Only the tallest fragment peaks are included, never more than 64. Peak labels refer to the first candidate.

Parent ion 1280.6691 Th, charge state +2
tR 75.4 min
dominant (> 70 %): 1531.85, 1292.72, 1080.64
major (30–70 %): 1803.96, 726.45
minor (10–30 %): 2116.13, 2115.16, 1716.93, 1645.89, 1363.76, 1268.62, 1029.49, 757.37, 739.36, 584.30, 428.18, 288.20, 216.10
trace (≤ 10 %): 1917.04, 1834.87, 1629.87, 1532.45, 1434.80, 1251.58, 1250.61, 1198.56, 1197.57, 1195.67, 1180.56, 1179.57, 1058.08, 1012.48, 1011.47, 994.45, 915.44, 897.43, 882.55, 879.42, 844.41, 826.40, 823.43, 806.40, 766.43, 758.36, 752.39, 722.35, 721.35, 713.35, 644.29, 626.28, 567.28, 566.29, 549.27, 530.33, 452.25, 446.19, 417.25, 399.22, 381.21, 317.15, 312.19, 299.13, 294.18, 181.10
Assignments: 288.20 [y2+ +IR] | 417.25 [y3+ +E] | 530.33 [y4+ +I] | 726.45 [y6+ +PV] | 882.55 [y8+ +GV] | 1080.64 [y10+ +PT] | 1195.67 [y11+ +D] | 1292.72 [y12+ +P] | 1363.76 [y13+ +A] | 1434.80 [y14+ +A] | 1531.85 [y15+ +P] | 766.43 [y15++] | 1645.89 [y16+ +N] | 1716.93 [y17+ +A] | 1803.96 [y18+ +S] | 1917.04 [y19+ +I] | 2115.16 [y21+ +PT] | 1058.08 [y21++] | 216.10 [b2+ +SQ] | 317.15 [b3+ +T] | 446.19 [b4+ +E] | 644.29 [b6+ +PT] | 757.37 [b7+ +I] | 844.41 [b8+ +S] | 915.44 [b9+ +A] | 1029.49 [b10+ +N] | 1197.57 [b12+ +PA] | 1268.62 [b13+ +A] | 1834.87 [b19+] | 299.13 [b3-H2O+] | 428.18 [b4-H2O+] | 626.28 [b6-H2O+] | 739.36 [b7-H2O+] | 826.40 [b8-H2O+] | 897.43 [b9-H2O+] | 1011.47 [b10-H2O+] | 1179.57 [b12-H2O+] | 1180.56 [b12-NH3+] | 1250.61 [b13-H2O+] | 1251.58 [b13-NH3+] | 294.18 [internal-PTI-H2O] | 312.19 [internal-PTI] | 399.22 [internal-PTIS] | 452.25 [internal-PTGVP] | 549.27 [internal-PAAPDP] | 567.28 [internal-PDPTGV] | 584.30 [internal-PTISAN] | 1012.48 [b10-H2O+ isotope]
First choice: SQTEPTISANPAAPDPTGVPVIEIR
P(correct): 99%
Could also be: nothing close
Modified residues: none
Intensity explained: 91%
From protein: Amino acid ABC transporter ATP-binding protein, PAAT family (Pden_3706, A1B8C9)
Species: Paracoccus denitrificans
Measured neutral mass: 2559.324 Da

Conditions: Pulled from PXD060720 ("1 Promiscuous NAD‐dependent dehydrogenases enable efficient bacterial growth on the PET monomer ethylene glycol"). This one is from Paracoccus denitrificans SD1. Sample conditions: material: cells. Proteins were subjected to digestion with trypsin. The instrument was Orbitrap Exploris 480, and the fragmentation method was HCD.